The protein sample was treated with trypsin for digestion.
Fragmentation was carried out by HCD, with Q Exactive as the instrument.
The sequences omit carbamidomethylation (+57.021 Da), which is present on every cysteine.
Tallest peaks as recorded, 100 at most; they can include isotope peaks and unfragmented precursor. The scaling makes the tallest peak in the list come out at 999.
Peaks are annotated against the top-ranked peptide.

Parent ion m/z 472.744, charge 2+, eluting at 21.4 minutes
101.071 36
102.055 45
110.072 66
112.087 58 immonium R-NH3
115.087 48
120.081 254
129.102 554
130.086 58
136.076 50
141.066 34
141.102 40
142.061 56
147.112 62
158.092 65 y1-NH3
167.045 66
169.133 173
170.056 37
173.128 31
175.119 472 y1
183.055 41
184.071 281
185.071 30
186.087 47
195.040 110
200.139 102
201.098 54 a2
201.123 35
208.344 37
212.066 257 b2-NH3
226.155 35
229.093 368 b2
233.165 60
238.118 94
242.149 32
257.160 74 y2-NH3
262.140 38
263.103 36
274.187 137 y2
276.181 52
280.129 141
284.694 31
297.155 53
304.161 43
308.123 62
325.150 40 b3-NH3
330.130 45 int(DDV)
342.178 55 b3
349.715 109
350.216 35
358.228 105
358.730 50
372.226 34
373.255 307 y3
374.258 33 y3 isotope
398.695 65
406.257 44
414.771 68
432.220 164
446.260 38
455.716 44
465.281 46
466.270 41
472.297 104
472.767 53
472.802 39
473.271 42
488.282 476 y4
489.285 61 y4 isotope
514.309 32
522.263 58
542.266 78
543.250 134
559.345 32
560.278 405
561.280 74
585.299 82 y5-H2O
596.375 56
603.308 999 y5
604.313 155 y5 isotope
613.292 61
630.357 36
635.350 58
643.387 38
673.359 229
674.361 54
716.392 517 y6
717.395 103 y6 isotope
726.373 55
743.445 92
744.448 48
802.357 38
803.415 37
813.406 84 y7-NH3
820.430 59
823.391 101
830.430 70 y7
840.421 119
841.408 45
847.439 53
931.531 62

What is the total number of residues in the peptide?
The peptide has 8 residues.

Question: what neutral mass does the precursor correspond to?
943.473 Da, obtained as 2 × (m/z − 1.00728).

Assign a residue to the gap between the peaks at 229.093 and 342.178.
Here the gap is 113.085, a match for leucine or isoleucine (L/I) with its residue mass of 113.084.

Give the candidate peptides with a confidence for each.
  NNIDDVVR	high, 99%

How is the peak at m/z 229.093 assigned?
The peak at m/z 229.093 is the ion b2, which here means the first 2 residues (NN), charge 1+.

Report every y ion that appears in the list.
y1, y2, y3, y4, y5, y6 and y7.